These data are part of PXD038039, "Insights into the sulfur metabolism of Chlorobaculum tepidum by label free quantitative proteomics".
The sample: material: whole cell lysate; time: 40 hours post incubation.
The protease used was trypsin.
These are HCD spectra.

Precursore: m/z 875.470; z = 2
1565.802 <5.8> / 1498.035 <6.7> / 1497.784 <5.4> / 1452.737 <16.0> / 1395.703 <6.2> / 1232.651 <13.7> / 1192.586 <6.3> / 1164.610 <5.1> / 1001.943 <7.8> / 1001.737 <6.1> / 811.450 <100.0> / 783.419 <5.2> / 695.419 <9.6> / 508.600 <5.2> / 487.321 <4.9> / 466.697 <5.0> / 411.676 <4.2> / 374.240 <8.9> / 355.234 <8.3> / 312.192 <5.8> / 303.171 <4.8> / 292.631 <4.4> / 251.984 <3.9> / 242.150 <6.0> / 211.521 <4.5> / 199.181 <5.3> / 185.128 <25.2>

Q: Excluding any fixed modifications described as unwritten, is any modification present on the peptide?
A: No, none to report.

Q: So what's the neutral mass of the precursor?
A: Take the m/z, subtract 1.00728, multiply what remains by 2, and you get 1748.925 Da.

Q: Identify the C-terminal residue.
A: Lysine, written K.

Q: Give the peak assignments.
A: [(374.240, "y3"), (487.321, "y4"), (695.419, "y6"), (1232.651, "y12"), (1395.703, "y13"), (1452.737, "y14"), (1565.802, "y15"), (783.419, "y15^2"), (185.128, "b2"), (355.234, "b4"), (1192.586, "b12")]

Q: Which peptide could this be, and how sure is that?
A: AILGYGSQGHAHALNLK
Match probability: 99%
Alternatives: none